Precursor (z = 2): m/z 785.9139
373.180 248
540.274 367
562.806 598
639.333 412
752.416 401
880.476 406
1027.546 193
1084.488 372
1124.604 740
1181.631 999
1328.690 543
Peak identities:
- y10, 1181.63
- y9, 1124.60
- y9++, 562.81
- y11, 1328.69
- y5, 639.33
- y7, 880.48
- y6, 752.42
- y4, 540.27
- y8, 1027.55
Rank 1: EIFGPFQIVTEYK
Reliability: 0.99
Modified residues: none; Chemical formula: C76H111N15O21; Error: +3.4 ppm; Cleavages seen: 8 of 12; Measured neutral mass: 1569.813 Da; Residues the ladder does not order: E1-I2, T10-K13

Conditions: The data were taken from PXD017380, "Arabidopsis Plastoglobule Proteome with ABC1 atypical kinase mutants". Organism(s): Arabidopsis thaliana. Experimental condition: strain: Col-0; time: 2.5 weeks growth; medium: soil, 16 hour photoperiod. Protein digestion was performed with trypsin. MS instrument: Q Exactive.